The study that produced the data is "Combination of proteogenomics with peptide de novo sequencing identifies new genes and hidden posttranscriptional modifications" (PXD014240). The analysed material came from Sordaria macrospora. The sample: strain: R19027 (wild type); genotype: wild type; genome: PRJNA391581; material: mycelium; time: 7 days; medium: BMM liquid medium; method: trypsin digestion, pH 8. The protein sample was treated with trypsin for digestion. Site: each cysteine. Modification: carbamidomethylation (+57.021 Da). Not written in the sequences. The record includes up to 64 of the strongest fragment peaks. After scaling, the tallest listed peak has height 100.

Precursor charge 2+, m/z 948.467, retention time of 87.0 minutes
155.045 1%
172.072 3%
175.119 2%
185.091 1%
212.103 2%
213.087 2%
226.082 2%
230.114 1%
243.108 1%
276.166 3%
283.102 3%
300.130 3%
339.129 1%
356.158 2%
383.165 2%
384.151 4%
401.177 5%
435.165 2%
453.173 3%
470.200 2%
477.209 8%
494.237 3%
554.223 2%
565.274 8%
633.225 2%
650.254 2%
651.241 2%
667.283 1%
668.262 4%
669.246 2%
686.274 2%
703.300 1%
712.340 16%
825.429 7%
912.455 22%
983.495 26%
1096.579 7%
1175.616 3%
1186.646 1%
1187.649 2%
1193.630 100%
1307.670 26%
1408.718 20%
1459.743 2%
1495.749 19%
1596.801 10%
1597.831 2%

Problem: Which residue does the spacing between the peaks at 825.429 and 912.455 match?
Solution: A gap of 87.026 fits serine (S), residue mass 87.032.

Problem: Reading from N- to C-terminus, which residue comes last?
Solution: Arginine, R.

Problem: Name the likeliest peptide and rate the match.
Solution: GNQTSTNPIASIFAW(+31.99)TR, 90%

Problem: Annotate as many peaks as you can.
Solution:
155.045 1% b2-17
172.072 3% b2
175.119 2% y1
185.091 1% ?
212.103 2% NP internal
213.087 2% ?
226.082 2% ?
230.114 1% QT internal
243.108 1% NQ internal
276.166 3% y2
283.102 3% b3-17
300.130 3% b3
339.129 1% ?
356.158 2% ?
383.165 2% b4-18
384.151 4% b4-17
401.177 5% b4
435.165 2% ?
453.173 3% ?
470.200 2% b5-18
477.209 8% y3-17
494.237 3% y3
554.223 2% ?
565.274 8% y4
633.225 2% ?
650.254 2% ?
651.241 2% ?
667.283 1% ?
668.262 4% ?
669.246 2% ?
686.274 2% b7-17
703.300 1% b7
712.340 16% y5
825.429 7% y6
912.455 22% y7
983.495 26% y8
1096.579 7% y9
1175.616 3% y10-18
1186.646 1% ?
1187.649 2% ?
1193.630 100% y10
1307.670 26% y11
1408.718 20% y12
1459.743 2% ?
1495.749 19% y13
1596.801 10% y14
1597.831 2% ?

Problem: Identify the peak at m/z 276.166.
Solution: Identity of m/z 276.166: y2 - the last 2 residues (TR), charge 1+.

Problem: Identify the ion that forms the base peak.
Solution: m/z 1193.630 is assigned as y10, that is, the last 10 residues (PIASIFAWTR), charge 1+.

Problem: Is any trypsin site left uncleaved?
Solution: There are none.

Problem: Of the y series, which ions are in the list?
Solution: y1, y2, y3, y4, y5, y6, y7, y8, y9, y10, y11, y12, y13 and y14.